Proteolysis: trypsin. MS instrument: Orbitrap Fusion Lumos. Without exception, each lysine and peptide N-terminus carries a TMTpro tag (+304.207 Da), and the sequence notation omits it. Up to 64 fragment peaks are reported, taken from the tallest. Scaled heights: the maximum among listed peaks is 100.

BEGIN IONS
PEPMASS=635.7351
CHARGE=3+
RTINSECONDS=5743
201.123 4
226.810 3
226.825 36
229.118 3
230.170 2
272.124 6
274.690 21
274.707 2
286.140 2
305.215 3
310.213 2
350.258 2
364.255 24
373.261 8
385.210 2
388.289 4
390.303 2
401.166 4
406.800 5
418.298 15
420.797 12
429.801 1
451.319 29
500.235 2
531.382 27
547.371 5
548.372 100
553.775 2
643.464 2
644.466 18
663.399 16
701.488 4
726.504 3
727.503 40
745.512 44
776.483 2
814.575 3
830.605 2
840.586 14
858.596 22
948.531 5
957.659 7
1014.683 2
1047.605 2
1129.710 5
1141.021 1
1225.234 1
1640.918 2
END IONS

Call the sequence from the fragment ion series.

Precursor record: m/z 635.7351 | charge 3+ | neutral mass 1904.183 Da.

y series read C-terminus first; origin at water plus a proton (19.018):
y1 451.319: +432.301 = K(+304.21)
y2 548.372: +97.053 = P
y3 663.399: +115.027 = D
y4 776.483: +113.084 = L/I
y6 948.531: +172.048 = a gap consistent with D + G
y7 1047.605: +99.074 = V
From the final y ion to the whole peptide (MH+): 857.59 = a gap (residues unknown)

With a proton (1.007) as the starting point, the b ladder from the N-terminus reads:
b1 418.298: +417.291 = L/I with the terminal +304.21
b2 531.382: +113.084 = L/I
b3 644.466: +113.084 = L/I
b4 745.512: +101.046 = T
b5 858.596: +113.084 = L/I
b6 957.659: +99.063 = V
b7 1014.683: +57.024 = G
b8 1129.710: +115.027 = D

The match is LILTLVGDLDPK (calculated mass 1904.184 Da). The masses do not tell L from I, so that choice is not read from the ladders.

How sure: 99%
Peaks accounted for:
internal DL-CO	201.123
internal DL	229.118
internal VGD	272.124
y2^2+	274.690
internal GDL	286.140
intact tag	305.215
internal LVGD	385.210
a1	390.303
internal GDLD	401.166
b1	418.298
y1	451.319
b2	531.382
y2	548.372
b3	644.466
y3	663.399
b4-H2O	727.503
b4	745.512
y4	776.483
a5	830.605
b5-H2O	840.586
b5	858.596
y6	948.531
b6	957.659
b7	1014.683
y7	1047.605
b8	1129.710